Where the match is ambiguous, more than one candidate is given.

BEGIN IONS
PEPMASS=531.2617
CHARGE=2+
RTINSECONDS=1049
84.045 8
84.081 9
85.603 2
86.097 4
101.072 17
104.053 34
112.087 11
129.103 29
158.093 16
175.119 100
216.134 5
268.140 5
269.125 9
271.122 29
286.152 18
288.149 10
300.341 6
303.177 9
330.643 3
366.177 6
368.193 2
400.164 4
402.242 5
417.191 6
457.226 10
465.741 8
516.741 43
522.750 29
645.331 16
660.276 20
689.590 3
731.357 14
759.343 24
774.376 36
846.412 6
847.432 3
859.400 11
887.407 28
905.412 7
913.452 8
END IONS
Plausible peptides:
1. MREENVQR | 99%
Modified residues: none
Precursor error: +0.4 ppm
Explained intensity: 73%
Bond coverage: 6 of 7
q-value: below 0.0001
Measured neutral mass: 1060.509 Da
Peak labels:
m/z 84.045: imm. E-H2O
m/z 101.072: imm. Q
m/z 104.053: imm. M
m/z 112.087: imm. R-NH3
m/z 158.093: y(1)-NH3+
m/z 175.119: y(1)+
m/z 271.122: b(2)-NH3+
m/z 286.152: y(2)-NH3+
m/z 288.149: b(2)+
m/z 303.177: y(2)+
m/z 330.643: b(5)++
m/z 400.164: b(3)-NH3+
m/z 402.242: y(3)+
m/z 417.191: b(3)+
m/z 457.226: y(7)-NH3++
m/z 465.741: y(7)++
m/z 522.750: precursor-NH3++
m/z 645.331: y(5)+
m/z 660.276: b(5)+
m/z 759.343: b(6)+
m/z 774.376: y(6)+
m/z 887.407: b(7)+
m/z 913.452: y(7)-NH3+

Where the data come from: Sample: Mus musculus. Sample details: material: nuclear extract; extract: GFP-trap immunoprecipitate. Digestion was done with trypsin. Recorded with HCD fragmentation (instrument: Q Exactive HF-X).